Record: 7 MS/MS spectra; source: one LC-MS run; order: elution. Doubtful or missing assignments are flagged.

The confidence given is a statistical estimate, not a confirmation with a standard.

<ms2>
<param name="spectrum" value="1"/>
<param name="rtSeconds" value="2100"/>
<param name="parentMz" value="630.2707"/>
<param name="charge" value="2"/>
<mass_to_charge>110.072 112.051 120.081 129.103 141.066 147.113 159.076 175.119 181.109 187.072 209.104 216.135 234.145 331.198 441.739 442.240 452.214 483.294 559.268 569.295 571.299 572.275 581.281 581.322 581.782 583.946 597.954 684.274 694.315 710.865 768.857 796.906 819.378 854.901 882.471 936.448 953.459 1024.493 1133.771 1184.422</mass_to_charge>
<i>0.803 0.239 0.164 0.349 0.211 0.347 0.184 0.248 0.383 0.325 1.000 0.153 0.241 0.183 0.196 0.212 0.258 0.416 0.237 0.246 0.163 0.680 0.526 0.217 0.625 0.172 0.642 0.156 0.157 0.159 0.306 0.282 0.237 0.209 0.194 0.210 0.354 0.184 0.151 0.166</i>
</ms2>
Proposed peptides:
1. HATS(ph)VDTSFSK: moderate, 65%
2. HAT(ph)SVDTSFSK: very weak, 30%
Fragment annotation, assuming the first: 147.11: y1, 234.15: y2, 569.30: y5, 209.10: b2, 129.10: y1-H2O, 216.14: y2-H2O, 953.46: y9-H3PO4, 1024.49: y10-H3PO4, 694.32: b7-H3PO4, 181.11: a2, 581.28: parent-H3PO4 2+, 110.07: Imm-H, 120.08: Imm-F, 581.78: parent-H3PO4 2+ iso1

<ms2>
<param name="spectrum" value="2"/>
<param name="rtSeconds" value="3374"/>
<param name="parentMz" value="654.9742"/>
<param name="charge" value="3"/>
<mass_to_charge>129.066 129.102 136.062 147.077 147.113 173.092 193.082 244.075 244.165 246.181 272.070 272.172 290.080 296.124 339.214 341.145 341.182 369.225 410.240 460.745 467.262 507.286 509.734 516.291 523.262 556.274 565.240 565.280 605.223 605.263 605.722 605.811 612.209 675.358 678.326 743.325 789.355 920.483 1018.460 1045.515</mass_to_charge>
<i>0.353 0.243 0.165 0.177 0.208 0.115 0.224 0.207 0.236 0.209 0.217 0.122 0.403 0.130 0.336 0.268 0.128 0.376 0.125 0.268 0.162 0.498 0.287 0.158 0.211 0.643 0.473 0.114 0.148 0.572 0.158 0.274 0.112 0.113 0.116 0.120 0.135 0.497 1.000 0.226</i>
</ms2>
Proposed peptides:
1. APTAALS(ph)PEPQDSKEDVK: moderate, 80%
2. APT(ph)AALSPEPQDSKEDVK: very weak, 5%
Fragment annotation, assuming the first: 147.11: y1, 246.18: y2, 1045.52: y9, 523.26: y9 2+, 341.18: b4, 789.36: b8, 129.10: y1-H2O

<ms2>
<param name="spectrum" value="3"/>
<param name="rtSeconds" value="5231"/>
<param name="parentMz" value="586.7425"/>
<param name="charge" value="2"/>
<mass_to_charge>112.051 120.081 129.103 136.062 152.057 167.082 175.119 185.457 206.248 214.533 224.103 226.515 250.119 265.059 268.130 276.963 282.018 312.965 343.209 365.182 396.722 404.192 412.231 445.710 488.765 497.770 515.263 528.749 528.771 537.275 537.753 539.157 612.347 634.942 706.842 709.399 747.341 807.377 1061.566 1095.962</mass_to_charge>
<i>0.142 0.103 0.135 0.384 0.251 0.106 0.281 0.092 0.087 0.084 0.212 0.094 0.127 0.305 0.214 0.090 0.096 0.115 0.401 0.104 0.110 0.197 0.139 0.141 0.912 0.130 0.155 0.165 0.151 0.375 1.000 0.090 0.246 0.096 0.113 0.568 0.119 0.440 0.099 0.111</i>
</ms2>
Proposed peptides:
1. S(ph)PTPSLS(ph)PAR: strong, 90%
2. SPT(ph)PSLS(ph)PAR: very weak, 10%
Fragment annotation, assuming the first: 175.12: y1, 343.21: y3, 807.38: y7, 404.19: y7 2+, 265.06: b2, 412.23: y4-H3PO4, 612.35: y6-H3PO4, 709.40: y7-H3PO4, 445.71: y8-H2O 2+, 167.08: b2-H3PO4, 268.13: b3-H3PO4, 365.18: b4-H3PO4, 537.75: parent-H3PO4 2+

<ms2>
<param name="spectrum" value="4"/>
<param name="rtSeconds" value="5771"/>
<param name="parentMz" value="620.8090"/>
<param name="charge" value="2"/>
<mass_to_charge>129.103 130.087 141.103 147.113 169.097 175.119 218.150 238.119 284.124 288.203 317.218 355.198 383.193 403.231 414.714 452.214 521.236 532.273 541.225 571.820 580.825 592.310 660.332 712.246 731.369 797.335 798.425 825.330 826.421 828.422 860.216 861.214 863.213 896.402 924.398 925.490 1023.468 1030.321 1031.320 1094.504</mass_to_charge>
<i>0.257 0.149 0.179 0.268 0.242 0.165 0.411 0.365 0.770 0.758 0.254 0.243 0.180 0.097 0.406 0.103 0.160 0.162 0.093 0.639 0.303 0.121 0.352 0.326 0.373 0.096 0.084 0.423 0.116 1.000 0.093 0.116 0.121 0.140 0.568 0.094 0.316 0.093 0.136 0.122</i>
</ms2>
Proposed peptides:
1. (pyro)-QRSY(ph)NLVVAK: weak, 60%
2. (pyro)-QRS(ph)YNLVVAK: very weak, 35%
Fragment annotation, assuming the first: 147.11: y1, 218.15: y2, 317.22: y3, 712.25: b5, 825.33: b6, 924.40: b7, 1023.47: b8, 1094.50: b9, 129.10: y1-H2O, 130.09: y1-NH3, 797.34: a6, 896.40: a7, 571.82: parent-H3PO4 2+

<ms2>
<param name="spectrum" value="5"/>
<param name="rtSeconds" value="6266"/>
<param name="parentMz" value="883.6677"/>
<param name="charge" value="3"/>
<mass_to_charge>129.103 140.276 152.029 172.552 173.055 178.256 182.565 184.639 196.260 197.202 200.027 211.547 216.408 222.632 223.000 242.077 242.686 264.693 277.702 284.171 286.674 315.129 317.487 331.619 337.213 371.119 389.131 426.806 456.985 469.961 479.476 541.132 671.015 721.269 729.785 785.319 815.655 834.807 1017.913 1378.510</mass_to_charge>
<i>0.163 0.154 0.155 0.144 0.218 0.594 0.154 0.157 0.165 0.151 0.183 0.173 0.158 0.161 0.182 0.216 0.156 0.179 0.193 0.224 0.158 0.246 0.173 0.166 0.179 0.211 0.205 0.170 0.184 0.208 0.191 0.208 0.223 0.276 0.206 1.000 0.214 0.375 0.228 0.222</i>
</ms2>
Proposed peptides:
1. DGSEQTDEEAEGPFS(ph)DDEM(ox)VTHK: very weak, 35%
2. DGSEQTDEEAEGPFSDDEM(ox)VT(ph)HK: very weak, 25%
3. something else: weak, 40%
Fragment annotation, assuming the first: 284.17: y2, 729.79: y12 2+, 173.06: b2, 389.13: b4, 129.10: y1-H2O, 721.27: y12-NH3 2+, 1017.91: y18-H3PO4 2+, 242.08: b3-H2O, 371.12: b4-H2O

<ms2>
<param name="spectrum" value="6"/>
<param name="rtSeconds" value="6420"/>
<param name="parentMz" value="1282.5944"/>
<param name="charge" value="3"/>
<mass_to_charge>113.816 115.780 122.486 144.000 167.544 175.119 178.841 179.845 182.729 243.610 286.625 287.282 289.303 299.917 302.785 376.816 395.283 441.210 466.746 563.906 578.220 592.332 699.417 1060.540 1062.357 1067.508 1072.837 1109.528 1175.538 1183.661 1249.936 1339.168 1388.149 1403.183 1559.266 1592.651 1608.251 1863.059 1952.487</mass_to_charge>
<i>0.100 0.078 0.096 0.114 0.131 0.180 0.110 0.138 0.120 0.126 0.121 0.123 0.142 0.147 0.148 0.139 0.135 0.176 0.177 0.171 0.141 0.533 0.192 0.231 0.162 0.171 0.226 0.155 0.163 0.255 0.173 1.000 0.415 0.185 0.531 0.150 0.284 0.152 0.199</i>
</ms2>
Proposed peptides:
1. ANSTQEPSQQPASSGASPLSASEGPES(ph)PGSSRPSVAGLR: very weak, 35%
2. ANSTQEPSQQPASSGASPLSAS(ph)EGPESPGSSRPSVAGLR: very weak, 10%
3. ANSTQEPSQQPASSGASPLS(ph)ASEGPESPGSSRPSVAGLR: very weak, 10%
4. something else: weak, 45%
Fragment annotation, assuming the first: 175.12: y1, 699.42: y7, 1183.66: y12, 592.33: y12 2+, 1109.53: y22 2+, 1388.15: y29 2+, 1608.25: y33 2+, 1060.54: y22-H3PO4 2+, 1339.17: y29-H3PO4 2+, 1403.18: y30-H3PO4 2+, 1559.27: y33-H3PO4 2+, 1249.94: parent-H3PO4 3+, 441.21: PSQQ internal

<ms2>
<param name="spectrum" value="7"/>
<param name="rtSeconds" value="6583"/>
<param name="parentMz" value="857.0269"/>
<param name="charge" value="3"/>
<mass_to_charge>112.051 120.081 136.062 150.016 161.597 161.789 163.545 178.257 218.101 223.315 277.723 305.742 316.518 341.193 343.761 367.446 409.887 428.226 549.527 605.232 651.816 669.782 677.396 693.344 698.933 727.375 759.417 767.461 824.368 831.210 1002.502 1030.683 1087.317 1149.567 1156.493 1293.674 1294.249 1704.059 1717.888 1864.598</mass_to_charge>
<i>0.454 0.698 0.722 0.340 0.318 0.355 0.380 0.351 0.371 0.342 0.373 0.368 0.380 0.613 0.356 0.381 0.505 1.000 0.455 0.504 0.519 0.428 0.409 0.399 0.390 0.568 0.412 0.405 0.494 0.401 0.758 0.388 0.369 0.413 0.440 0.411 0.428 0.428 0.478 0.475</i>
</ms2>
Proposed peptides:
1. INSS(ph)GKES(ph)PGSSEFFQEAVSHGK: very weak, 20%
2. INS(ph)SGKES(ph)PGSSEFFQEAVSHGK: very weak, 15%
3. something else: moderate, 65%
Fragment annotation, assuming the first: 341.19: y3, 428.23: y4, 727.38: y7, 1002.50: y9, 1149.57: y10, 824.37: parent-H3PO4 3+, 120.08: Imm-F

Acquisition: Species sampled: Mus musculus. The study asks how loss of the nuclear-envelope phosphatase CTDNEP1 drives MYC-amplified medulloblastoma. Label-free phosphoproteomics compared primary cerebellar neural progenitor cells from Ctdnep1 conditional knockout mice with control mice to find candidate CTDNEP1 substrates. The sample: material: cerebellar neural progenitor cells (primary culture); extract: phosphopeptides. Proteins were cut into peptides with trypsin. Acquisition instrument: LTQ Orbitrap Elite.